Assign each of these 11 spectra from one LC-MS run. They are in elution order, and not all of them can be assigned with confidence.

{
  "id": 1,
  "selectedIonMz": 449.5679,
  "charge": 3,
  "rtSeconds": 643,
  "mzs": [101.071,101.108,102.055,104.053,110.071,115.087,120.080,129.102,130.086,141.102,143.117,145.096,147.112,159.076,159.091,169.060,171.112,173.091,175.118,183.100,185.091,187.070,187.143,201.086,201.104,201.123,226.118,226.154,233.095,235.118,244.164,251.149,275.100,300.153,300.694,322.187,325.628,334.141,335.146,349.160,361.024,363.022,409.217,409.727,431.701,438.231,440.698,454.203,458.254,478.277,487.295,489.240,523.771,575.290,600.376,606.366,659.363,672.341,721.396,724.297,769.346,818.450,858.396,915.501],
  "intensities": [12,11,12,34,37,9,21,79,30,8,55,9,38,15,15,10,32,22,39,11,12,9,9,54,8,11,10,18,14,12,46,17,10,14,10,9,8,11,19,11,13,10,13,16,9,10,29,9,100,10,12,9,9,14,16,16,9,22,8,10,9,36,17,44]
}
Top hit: VAEMPPDKPHPK as its M+1 isotope
Probability: 0.99
Modifications: none | Species: Nitrospira moscoviensis
Labelled peaks: 147.112 y1 | 244.164 y2 | 478.277 y4 | 606.366 y5 | 721.396 y6 | 818.450 y7 | 409.727 y7(2+) | 915.501 y8 | 458.254 y8(2+) | 523.771 y9(2+) | 171.112 b2 | 300.153 b3 | 129.102 y1-18 | 130.086 y1-17 | 226.154 y2-18 | 143.117 a2 | 173.091 int(AE-28) | 201.086 int(AE) | 235.118 int(PH) | 438.231 int(PPDK) | 575.290 int(PDKPH) | 672.341 int(PPDKPH) | 101.108 immonium K | 102.055 immonium E | 104.053 immonium M | 110.071 immonium H

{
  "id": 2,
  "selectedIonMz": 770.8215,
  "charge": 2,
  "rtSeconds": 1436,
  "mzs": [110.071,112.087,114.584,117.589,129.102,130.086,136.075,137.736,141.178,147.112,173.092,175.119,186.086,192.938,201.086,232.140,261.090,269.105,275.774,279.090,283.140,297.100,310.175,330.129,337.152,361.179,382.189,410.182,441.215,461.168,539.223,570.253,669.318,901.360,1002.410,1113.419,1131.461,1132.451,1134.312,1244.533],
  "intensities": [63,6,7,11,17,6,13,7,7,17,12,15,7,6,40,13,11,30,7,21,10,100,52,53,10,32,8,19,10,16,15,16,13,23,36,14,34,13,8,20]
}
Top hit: (fo)-MHLETGGSSHDEGR
Probability: 0.80
Labelled peaks: 175.119 y1 | 232.140 y2 | 361.179 y3 | 901.360 y9 | 1002.410 y10 | 1131.461 y11 | 1244.533 y12 | 297.100 b2 | 410.182 b3 | 539.223 b4 | 279.090 b2-18 | 269.105 a2 | 382.189 a3 | 110.071 immonium H | 112.087 immonium R-17

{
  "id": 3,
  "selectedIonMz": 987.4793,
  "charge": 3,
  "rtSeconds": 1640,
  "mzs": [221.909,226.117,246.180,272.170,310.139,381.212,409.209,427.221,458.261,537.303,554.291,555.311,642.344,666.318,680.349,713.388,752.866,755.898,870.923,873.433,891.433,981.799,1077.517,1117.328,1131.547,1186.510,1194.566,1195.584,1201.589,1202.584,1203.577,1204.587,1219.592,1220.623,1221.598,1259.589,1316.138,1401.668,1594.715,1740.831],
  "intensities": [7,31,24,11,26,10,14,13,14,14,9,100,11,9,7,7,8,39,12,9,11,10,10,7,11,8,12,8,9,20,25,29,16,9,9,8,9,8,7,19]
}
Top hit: EAKPQPTTQTHPAGNAQASTTEASPPDVK as its M+1 isotope
Probability: 0.90
Modifications: none | Species: Nitrospira moscoviensis
Labelled peaks: 246.180 y2 | 458.261 y4 | 555.311 y5 | 642.344 y6 | 713.388 y7 | 1131.547 y11 | 1202.584 y12 | 1401.668 y14 | 1740.831 y18 | 870.923 y18(2+) | 1203.577 y24(2+) | 1316.138 y26(2+) | 554.291 b5 | 427.221 b8(2+) | 1219.592 b11 | 537.303 y5-18 | 409.209 b4-17 | 1201.589 b11-18 | 1194.566 b24-17(2+) | 226.117 int(PQ) | 310.139 int(PPD) | 666.318 int(PTTQTH)

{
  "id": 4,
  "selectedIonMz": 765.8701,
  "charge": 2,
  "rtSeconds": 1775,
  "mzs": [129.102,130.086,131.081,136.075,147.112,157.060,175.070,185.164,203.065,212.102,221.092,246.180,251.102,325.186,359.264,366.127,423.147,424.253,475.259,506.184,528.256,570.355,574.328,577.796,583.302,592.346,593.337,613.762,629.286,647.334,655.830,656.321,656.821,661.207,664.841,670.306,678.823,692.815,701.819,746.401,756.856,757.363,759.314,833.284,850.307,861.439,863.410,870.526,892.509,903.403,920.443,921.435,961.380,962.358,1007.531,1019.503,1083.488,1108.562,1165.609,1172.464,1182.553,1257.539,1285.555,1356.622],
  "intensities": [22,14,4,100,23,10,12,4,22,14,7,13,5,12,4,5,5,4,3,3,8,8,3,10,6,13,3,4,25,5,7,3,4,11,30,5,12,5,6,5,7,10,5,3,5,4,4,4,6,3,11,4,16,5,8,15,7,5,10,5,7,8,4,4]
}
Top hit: SDYGTDTAKPNLVK, carrying a sodium ion in place of a proton (+21.982 Da) at an undetermined site
Probability: 0.90
Species: Nitrospira moscoviensis
Labelled peaks: 147.112 y1 | 246.180 y2 | 359.264 y3 | 570.355 y5 | 870.526 y8 | 1007.531 y9 | 1165.609 y11 | 583.302 y11(2+) | 664.841 y12(2+) | 203.065 b2 | 366.127 b3 | 423.147 b4 | 661.207 b6 | 833.284 b8 | 961.380 b9 | 1172.464 b11 | 1285.555 b12 | 692.815 b13(2+) | 129.102 y1-18 | 130.086 y1-17 | 655.830 y12-18(2+) | 656.321 y12-17(2+) | 506.184 b5-18 | 175.070 a2 | 756.856 parent-18(2+) | 757.363 parent-17(2+) | 212.102 int(PN) | 221.092 int(YG) | 325.186 int(PNL) | 424.253 int(PNLV) | 136.075 immonium Y | 656.821 y12-17(2+) M+1

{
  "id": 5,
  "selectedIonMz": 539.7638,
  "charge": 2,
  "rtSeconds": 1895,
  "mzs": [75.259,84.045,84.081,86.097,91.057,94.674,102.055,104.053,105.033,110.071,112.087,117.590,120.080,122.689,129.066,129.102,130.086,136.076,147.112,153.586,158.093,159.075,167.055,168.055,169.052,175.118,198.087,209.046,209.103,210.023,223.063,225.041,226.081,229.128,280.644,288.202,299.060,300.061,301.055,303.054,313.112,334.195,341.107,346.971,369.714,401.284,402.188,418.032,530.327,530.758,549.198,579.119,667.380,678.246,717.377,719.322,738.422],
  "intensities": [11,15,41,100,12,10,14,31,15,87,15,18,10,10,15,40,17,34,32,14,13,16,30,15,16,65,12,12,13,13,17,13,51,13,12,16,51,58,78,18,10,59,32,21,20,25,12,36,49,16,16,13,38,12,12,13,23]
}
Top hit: GN(-nh3)ADAHEILR
Probability: 0.70
Labelled peaks: 175.118 y1 | 288.202 y2 | 401.284 y3 | 530.327 y4 | 667.380 y5 | 334.195 y5(2+) | 738.422 y6 | 369.714 y6(2+) | 226.081 b3 | 341.107 b4 | 549.198 b6 | 678.246 b7 | 158.093 y1-17 | 198.087 a3 | 313.112 a4 | 530.758 parent-18(2+) | 209.103 int(AH) | 84.045 immonium E-18 | 86.097 immonium L/I | 102.055 immonium E | 110.071 immonium H | 112.087 immonium R-17

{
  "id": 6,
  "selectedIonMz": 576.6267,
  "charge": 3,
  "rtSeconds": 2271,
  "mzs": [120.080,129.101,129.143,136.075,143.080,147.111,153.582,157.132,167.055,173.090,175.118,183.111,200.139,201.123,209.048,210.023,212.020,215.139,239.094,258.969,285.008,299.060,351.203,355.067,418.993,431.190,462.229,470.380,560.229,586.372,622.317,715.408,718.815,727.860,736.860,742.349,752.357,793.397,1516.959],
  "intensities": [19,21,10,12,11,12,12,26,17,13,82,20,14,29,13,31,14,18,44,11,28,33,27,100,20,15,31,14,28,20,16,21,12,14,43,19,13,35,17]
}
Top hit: AALNDREQN(deam)EAGGILR
Probability: 0.75
Not ruled out: AALNDREQ(deam)NEAGGILR - 0.10
Species: Nitrospira moscoviensis
Labelled peaks for the first candidate: 175.118 y1 | 586.372 y6 | 715.408 y7 | 622.317 y11(2+) | 736.860 y13(2+) | 793.397 y14(2+) | 143.080 b2 | 727.860 y13-18(2+) | 752.357 b7-18

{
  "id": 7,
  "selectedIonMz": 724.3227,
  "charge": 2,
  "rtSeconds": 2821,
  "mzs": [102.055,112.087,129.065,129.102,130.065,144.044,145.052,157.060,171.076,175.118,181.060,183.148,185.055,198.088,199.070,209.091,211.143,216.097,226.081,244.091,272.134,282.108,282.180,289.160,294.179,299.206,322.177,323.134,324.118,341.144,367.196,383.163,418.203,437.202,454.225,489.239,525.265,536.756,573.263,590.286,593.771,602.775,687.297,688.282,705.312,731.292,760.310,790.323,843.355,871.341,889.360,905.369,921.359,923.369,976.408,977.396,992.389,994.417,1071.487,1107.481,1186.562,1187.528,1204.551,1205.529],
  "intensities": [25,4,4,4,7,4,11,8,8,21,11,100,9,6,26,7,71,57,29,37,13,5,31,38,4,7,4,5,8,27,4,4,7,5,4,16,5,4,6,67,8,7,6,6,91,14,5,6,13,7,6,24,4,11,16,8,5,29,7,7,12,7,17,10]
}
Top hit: NEPLAW(diox)DTAENR
Probability: 0.90
Modifications: dioxidation on W6 | Precursor error: -4.6 ppm | Species: Nitrospira moscoviensis
Labelled peaks: 175.118 y1 | 289.160 y2 | 418.203 y3 | 489.239 y4 | 590.286 y5 | 705.312 y6 | 994.417 y8 | 1204.551 y10 | 602.775 y10(2+) | 244.091 b2 | 341.144 b3 | 454.225 b4 | 525.265 b5 | 272.134 y2-17 | 573.263 y5-17 | 687.297 y6-18 | 688.282 y6-17 | 905.369 y7-18 | 976.408 y8-18 | 977.396 y8-17 | 1187.528 y10-17 | 593.771 y10-18(2+) | 226.081 b2-18 | 323.134 b3-18 | 324.118 b3-17 | 437.202 b4-17 | 216.097 a2 | 183.148 int(PL-28) | 211.143 int(PL) | 282.180 int(PLA) | 102.055 immonium E | 112.087 immonium R-17

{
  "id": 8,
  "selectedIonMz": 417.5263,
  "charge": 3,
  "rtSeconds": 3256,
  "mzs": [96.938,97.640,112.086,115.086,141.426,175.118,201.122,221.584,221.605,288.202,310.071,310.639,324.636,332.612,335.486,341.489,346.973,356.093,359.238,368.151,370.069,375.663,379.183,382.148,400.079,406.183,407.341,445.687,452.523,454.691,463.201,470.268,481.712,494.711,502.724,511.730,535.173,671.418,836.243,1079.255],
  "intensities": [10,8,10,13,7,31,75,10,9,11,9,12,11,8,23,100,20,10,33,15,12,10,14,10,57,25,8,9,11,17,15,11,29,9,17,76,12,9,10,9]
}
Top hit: DIPNVGEEALR with a calcium ion in place of two protons (+37.947 Da); the site is not settled
Probability: 0.90
Species: Nitrospira moscoviensis
Labelled peaks: 175.118 y1 | 288.202 y2 | 359.238 y3 | 406.183 y7(2+) | 463.201 y8(2+) | 511.730 y9(2+) | 341.489 y9(3+) | 379.183 y10(3+) | 470.268 y4-18 | 454.691 y8-17(2+) | 502.724 y9-18(2+) | 201.122 a2 | 112.086 immonium R-17

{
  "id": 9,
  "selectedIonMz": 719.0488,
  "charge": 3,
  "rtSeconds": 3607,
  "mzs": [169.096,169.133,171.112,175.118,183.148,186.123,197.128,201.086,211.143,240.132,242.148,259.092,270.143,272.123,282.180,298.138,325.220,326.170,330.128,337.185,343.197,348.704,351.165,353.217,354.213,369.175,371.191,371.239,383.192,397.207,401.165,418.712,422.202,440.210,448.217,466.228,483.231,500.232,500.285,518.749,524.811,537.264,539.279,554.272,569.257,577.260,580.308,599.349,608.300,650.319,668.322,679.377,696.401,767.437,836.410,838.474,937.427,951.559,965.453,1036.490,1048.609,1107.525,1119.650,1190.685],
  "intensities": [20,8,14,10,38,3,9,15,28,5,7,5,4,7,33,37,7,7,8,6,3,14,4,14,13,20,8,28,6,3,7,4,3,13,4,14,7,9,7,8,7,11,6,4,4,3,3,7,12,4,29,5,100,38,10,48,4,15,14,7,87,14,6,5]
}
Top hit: VAAEEPAPAEAAPLAAPVEPVR
Probability: 0.99
Modifications: none | Precursor error: -3.5 ppm | Species: Nitrospira moscoviensis | Termini: one end was not made by the enzyme
Labelled peaks: 175.118 y1 | 371.239 y3 | 186.123 y3(2+) | 500.285 y4 | 599.349 y5 | 696.401 y6 | 348.704 y6(2+) | 767.437 y7 | 838.474 y8 | 951.559 y9 | 1048.609 y10 | 524.811 y10(2+) | 1119.650 y11 | 1190.685 y12 | 171.112 b2 | 242.148 b3 | 371.191 b4 | 500.232 b5 | 668.322 b7 | 836.410 b9 | 965.453 b10 | 1036.490 b11 | 1107.525 b12 | 354.213 y3-17 | 679.377 y6-17 | 343.197 a4 | 169.096 int(PA) | 169.133 int(PV-28) | 183.148 int(PL-28) | 197.128 int(PV) | 201.086 int(AE) | 211.143 int(PL) | 240.132 int(APA) | 259.092 int(EE) | 272.123 int(AAE) | 282.180 int(APL) | 298.138 int(EPA) | 326.170 int(PVE) | 330.128 int(AEE) | 337.185 int(PAPA) | 353.217 int(AAPL) | 369.175 int(APAE) | 397.207 int(APVE) | 401.165 int(AAEE) | 440.210 int(PAEAA) | 466.228 int(PAPAE) | 537.264 int(PAPAEA)

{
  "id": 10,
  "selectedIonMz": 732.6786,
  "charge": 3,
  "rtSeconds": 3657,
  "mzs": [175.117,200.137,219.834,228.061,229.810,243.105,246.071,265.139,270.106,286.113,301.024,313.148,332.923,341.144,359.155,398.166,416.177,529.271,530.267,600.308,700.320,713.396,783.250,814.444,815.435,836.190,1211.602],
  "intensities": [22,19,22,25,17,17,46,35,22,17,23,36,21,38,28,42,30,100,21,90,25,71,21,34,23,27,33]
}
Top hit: (carb)-DSLGANVGNNPGDQTIAPGAER
Probability: 0.40
Labelled peaks: 175.117 y1 | 529.271 y5 | 265.139 y5(2+) | 600.308 y6 | 713.396 y7 | 814.444 y8 | 1211.602 y12 | 246.071 b2 | 359.155 b3 | 416.177 b4 | 700.320 b7 | 228.061 b2-18 | 341.144 b3-18 | 398.166 b4-18 | 270.106 int(PGD) | 286.113 int(GNN)

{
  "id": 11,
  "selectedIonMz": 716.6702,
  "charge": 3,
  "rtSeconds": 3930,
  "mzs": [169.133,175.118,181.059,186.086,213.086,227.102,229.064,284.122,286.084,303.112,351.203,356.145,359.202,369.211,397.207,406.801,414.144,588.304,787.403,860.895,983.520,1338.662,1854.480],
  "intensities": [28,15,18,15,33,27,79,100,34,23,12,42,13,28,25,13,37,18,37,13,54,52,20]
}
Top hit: MN(-nh3)GQPDALPEEPVAQQTSPR
Probability: 0.35
Labelled peaks: 175.118 y1 | 359.202 y3 | 588.304 y5 | 787.403 y7 | 983.520 y9 | 1338.662 y12 | 229.064 b2 | 286.084 b3 | 414.144 b4 | 186.086 int(GQ) | 213.086 int(PD) | 227.102 int(PE) | 284.122 int(PDA) | 356.145 int(PEE) | 397.207 int(PDAL)

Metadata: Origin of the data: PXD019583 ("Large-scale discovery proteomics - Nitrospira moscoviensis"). Organism(s): Nitrospira moscoviensis. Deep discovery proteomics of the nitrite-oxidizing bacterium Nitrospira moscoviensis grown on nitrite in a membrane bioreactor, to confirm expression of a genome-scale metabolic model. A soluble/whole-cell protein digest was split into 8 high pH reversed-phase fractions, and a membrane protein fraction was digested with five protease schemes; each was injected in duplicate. Sample details: run type: fraction series; strain: M-1; genome: NZ_CP011801.1; material: cells; medium: NOB mineral salts medium with nitrite; setting: membrane bioreactor, steady state; extract: soluble protein fraction, high pH reversed-phase fractionated; fraction: high pH fraction 2. Digest: trypsin. These spectra were measured on Q Exactive.